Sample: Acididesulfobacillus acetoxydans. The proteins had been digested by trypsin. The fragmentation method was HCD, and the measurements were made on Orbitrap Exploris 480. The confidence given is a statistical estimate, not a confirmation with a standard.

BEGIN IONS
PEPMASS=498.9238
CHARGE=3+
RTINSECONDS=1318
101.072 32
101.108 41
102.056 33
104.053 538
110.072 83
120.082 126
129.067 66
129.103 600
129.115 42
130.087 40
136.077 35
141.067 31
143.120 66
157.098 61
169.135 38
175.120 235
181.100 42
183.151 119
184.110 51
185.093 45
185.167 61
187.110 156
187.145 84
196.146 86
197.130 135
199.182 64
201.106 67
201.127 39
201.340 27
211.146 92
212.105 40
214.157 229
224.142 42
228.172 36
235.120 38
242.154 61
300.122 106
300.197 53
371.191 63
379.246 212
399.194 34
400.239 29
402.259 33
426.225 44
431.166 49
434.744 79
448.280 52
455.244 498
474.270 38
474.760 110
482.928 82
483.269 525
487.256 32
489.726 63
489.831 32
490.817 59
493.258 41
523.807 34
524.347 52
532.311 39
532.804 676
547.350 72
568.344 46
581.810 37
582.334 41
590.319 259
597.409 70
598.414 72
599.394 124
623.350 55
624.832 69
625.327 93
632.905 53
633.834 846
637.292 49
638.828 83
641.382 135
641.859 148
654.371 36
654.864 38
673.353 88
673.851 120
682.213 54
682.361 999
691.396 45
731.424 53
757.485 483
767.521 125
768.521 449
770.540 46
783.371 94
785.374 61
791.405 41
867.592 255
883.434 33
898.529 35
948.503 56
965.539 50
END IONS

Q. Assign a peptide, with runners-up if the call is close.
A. MPSDVPHSLEARR (99%)

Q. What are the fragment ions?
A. 102.056 immonium E, 104.053 immonium M, 110.072 immonium H, 129.115 immonium R, 157.098 int(PS-CO), 169.135 int(VP-CO), 175.120 y1, 185.093 int(PS), 197.130 int(VP), 201.106 a2, 235.120 int(PH), 300.122 int(PSD), 402.259 y3, 431.166 b4, 434.744 y7 2+, 455.244 y12 3+, 474.270 y8-H2O 2+, 474.760 y8-NH3 2+, 483.269 y8 2+, 532.804 y9 2+, 581.810 y10-NH3 2+, 590.319 y10 2+, 624.832 y11-H2O 2+, 625.327 y11-NH3 2+, 633.834 y11 2+, 673.353 y12-H2O 2+, 673.851 y12-NH3 2+, 682.361 y12 2+, 731.424 y6, 948.503 y8-NH3, 965.539 y8